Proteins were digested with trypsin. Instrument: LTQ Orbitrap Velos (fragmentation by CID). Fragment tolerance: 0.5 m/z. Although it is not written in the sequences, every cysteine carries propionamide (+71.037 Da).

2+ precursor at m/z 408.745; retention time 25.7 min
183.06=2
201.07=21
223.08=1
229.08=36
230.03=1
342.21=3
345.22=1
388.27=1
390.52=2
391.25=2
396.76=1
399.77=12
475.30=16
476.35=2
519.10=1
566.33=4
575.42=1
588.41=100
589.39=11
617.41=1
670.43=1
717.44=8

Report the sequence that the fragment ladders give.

Taking the precursor at m/z 408.745 with its charge of 2+, we get a neutral mass of 815.475 Da.

In the y series, reading runs from the C-terminus and begins at water plus a proton (19.018):
y(n) 388.27: +369.25 = a gap, left open
y(n) 475.30: +87.03 = S
y(n) 588.41: +113.11 = L/I
y(n) 717.44: +129.03 = E
Remaining mass between the last y ion and MH+: 99.04 = V

b ladder, read from the N-terminal end, beginning with a proton (1.007):
b2 229.08: +228.07 = a gap that may be D + L/I, or E + V, or M + P, or N + N (this step gives no order)
b3 342.21: +113.13 = L/I
b(n) 670.43: +328.22 = a gap, left open
The last b ion falls 128.04 short of MH+ minus water, which corresponds to K/Q

b 670.43 plus y 388.27 differs from the neutral mass plus two protons by 241.21 = a gap that may be K/Q + L/I (this step gives no order)

Result: VELS[241.21](K/Q), incomplete where a mass is shown. Mass does not tell L from I, so L stands for either.

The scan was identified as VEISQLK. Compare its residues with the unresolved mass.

241.21 = QL (calculated 241.143)
The peptide's calculated mass is 815.475 Da.

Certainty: 99%
Marked peaks: 388.27 = y3, 475.30 = y4, 588.41 = y5, 717.44 = y6, 229.08 = b2, 342.21 = b3, 670.43 = b6, 201.07 = a2, 399.77 = prec-H2O++, 476.35 = y4 isotope, 589.39 = y5 isotope